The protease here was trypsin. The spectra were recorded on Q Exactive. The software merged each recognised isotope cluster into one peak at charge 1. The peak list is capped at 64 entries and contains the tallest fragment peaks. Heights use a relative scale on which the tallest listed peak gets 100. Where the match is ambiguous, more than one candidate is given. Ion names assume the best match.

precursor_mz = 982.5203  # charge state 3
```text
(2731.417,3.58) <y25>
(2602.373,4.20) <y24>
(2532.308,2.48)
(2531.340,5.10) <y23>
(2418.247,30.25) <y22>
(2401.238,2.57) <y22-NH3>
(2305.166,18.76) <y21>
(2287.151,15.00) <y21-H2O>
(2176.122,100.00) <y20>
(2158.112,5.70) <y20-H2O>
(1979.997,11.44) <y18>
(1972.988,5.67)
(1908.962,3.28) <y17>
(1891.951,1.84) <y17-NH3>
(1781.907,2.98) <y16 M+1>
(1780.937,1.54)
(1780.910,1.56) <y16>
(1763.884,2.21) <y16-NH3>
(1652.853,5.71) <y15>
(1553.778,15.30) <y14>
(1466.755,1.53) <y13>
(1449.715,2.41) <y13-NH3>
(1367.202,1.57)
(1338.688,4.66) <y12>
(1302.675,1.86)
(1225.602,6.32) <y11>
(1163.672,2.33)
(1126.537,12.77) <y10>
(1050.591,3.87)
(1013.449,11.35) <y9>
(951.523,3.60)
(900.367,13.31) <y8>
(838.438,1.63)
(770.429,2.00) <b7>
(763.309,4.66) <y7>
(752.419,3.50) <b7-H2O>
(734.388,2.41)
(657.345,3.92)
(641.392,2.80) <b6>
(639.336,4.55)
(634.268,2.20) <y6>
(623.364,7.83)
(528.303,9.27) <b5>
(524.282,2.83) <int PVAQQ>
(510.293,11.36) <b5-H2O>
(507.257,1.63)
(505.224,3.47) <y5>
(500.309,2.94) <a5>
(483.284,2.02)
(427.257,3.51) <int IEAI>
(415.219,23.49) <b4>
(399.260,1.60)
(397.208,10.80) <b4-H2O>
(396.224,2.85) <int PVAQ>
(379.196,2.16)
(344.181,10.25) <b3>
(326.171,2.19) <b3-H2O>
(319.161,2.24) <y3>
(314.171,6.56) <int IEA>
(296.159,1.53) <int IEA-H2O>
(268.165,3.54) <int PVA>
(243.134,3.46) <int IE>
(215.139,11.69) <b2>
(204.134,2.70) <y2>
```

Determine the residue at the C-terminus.
Lysine [K].

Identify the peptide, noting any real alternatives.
{"TIEAILEPVAQQVSQLVILHEEGEDGK": "99%"}

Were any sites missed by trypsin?
Missed cleavages: none.

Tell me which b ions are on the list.
b2, b3, b4, b5, b6 and b7.

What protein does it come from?
Vinculin (NEMVEDRAFT_v1g245872, A7SKI3), residues 8 to 34.

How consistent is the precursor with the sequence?
m/z (calc) = 982.5204; error = -0.1 ppm.